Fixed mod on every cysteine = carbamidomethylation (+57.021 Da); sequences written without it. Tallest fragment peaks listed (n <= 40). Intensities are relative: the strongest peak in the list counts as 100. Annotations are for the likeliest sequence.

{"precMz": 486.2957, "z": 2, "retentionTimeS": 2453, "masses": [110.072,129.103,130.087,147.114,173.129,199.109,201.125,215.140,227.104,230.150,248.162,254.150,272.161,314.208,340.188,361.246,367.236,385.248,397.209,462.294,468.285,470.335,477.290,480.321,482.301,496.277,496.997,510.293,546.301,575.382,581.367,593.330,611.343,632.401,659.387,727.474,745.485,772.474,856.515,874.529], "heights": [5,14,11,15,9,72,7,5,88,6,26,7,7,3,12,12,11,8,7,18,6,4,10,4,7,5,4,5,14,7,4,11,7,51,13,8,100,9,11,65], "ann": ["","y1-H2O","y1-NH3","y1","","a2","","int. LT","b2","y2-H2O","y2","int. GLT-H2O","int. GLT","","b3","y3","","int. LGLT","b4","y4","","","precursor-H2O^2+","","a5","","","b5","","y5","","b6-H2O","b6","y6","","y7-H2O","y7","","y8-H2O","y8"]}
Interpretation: PELGLTLTK (99%)
Modified residues: none
Calculated mass: 970.5699 Da
Precursor error: +7.1 ppm
Matched intensity: 86%
Bonds covered: 8 of 8
Protein match: Glycogenin-2 (GYG2, O15488)
Protein positions: 111-119
Taxon: Homo sapiens
Observed mass: 970.577 Da
Order not shown by the fragments: none

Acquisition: This sample is of Homo sapiens origin. Proteolysis was carried out with trypsin. Method used for fragmentation: HCD.